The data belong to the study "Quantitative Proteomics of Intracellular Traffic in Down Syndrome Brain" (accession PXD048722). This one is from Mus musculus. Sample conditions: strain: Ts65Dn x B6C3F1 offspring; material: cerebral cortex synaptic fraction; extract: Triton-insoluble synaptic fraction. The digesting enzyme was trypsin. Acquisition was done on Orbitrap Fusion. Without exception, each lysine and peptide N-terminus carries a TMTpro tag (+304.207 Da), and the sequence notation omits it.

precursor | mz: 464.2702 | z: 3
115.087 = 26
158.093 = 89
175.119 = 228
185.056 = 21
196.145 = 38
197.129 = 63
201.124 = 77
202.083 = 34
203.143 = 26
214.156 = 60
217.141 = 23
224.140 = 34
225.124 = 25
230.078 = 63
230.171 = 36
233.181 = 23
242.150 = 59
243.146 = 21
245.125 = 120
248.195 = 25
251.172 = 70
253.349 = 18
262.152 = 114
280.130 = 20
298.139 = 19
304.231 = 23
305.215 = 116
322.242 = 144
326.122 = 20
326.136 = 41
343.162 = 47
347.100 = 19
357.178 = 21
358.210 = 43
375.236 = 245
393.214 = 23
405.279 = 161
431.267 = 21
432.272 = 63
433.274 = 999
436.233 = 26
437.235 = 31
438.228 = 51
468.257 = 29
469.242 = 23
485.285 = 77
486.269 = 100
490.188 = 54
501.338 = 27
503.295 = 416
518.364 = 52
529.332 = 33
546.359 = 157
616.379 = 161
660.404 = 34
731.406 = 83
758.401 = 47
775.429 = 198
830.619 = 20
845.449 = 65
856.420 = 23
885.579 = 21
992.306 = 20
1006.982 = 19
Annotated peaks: 175.119 [y1]; 262.152 [y2]; 375.236 [y3]; 503.295 [y4]; 616.379 [y5]; 731.406 [y6]; 845.449 [y7]; 433.274 [b1]; 546.359 [b2]; 660.404 [b3]; 775.429 [b4]; 158.093 [y1-NH3]; 245.125 [y2-NH3]; 358.210 [y3-NH3]; 485.285 [y4-H2O]; 486.269 [y4-NH3]; 243.146 [y4-H2O++]; 529.332 [b2-NH3]; 758.401 [b4-NH3]; 405.279 [a1]; 518.364 [a2]; 201.124 [int LS]; 202.083 [int ND-CO]; 214.156 [int IQ-CO]; 230.078 [int ND]; 242.150 [int IQ]; 343.162 [int IND]; 357.178 [int DIQ]; 305.215 [tag ion]
Sequences that fit:
1. QINDIQLSR - 99%
Modifications: only the fixed ones
Chemical formula: C53[13C]7H104N16[15N]2O19
Error: -0.9 ppm
Explained intensity: 77%
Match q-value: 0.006
From protein: Eukaryotic translation initiation factor 3 subunit I (Eif3i, Q9QZD9)
Protein's organism: Mus musculus
Neutral mass: 1389.789 Da
Residues whose order the peaks leave open: none